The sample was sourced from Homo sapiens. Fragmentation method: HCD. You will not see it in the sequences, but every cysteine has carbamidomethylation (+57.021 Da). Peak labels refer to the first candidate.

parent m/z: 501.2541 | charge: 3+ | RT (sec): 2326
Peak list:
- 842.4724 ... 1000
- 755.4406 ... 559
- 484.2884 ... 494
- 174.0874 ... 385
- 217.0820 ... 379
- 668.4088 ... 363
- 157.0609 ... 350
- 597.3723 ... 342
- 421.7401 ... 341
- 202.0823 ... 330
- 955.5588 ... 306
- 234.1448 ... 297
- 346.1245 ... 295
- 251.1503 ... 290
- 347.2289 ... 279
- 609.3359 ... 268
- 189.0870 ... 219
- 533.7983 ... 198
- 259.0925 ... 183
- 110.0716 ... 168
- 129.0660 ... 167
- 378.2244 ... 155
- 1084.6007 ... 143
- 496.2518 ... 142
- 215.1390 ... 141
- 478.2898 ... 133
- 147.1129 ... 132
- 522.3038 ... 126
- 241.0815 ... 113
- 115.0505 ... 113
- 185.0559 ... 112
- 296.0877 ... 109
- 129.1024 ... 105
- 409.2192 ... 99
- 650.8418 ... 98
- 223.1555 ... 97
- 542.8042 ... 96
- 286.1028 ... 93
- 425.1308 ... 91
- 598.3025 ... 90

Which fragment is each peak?
147.11  y1 +K
234.14  y2 +S
347.23  y3 +L
484.29  y4 +H
597.37  y5 +L
668.41  y6 +A
755.44  y7 +S
378.22  y7++
842.47  y8 +S
421.74  y8++
955.56  y9 +L
1084.60  y10 +E
542.80  y10++
650.84  y12++ +SE
202.08  b2 +NS
129.10  y1-H2O
533.80  y10-H2O++
185.06  b2-NH3
174.09  a2
189.09  int. SE-CO
217.08  int. SE
223.16  int. LH-CO
241.08  int. EE-H2O
251.15  int. LH
259.09  int. EE
346.12  int. SEE
409.22  int. SALH
110.07  immonium H

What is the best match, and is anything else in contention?
  NSSEELSSALHLSK | secure

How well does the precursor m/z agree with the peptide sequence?
The m/z calculates to 501.2546, so the error is -1.0 ppm.